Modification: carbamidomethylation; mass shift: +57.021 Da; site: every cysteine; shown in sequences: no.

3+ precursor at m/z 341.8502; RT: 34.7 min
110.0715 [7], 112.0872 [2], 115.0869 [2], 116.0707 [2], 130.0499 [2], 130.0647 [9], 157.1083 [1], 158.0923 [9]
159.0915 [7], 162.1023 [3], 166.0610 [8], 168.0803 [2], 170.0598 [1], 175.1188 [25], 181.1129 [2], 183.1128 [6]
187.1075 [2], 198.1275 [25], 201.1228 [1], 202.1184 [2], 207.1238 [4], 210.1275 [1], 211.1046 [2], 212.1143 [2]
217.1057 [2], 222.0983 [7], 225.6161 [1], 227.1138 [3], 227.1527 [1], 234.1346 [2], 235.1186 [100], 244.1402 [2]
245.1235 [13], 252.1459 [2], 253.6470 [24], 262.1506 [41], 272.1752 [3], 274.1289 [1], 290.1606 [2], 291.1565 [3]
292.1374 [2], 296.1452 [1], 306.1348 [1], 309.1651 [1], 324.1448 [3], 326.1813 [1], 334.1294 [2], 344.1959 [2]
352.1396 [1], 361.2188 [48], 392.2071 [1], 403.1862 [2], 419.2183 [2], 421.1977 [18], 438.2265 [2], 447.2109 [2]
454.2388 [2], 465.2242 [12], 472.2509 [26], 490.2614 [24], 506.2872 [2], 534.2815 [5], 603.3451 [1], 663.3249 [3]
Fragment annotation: 175.1188 (y1), 262.1506 (y2), 361.2188 (y3), 181.1129 (y3++), 490.2614 (y4), 603.3451 (y5), 235.1186 (b2), 421.1977 (b3), 211.1046 (b3++), 534.2815 (b4), 663.3249 (b5), 157.1083 (y1-H2O), 158.0923 (y1-NH3), 244.1402 (y2-H2O), 245.1235 (y2-NH3), 344.1959 (y3-NH3), 472.2509 (y4-H2O), 217.1057 (b2-H2O), 403.1862 (b3-H2O), 207.1238 (a2), 506.2872 (a4), 187.1075 (internal VS), 324.1448 (internal HW), 110.0715 (imm H), 112.0872 (imm R-NH3), 159.0915 (imm W)
Rank 1: PHWLEVSR - very strong
PTMs: none; Elemental formula: C47H70N14O12; Matched intensity: 71%; Backbone bonds with an ion: 6 of 7; Protein: Lck-interacting transmembrane adapter 1 (LIME1, Q9H400); Order not fixed by the main ion series: P1-H2

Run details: Species sampled: Homo sapiens. Digest: trypsin. Precursor fragmentation: HCD.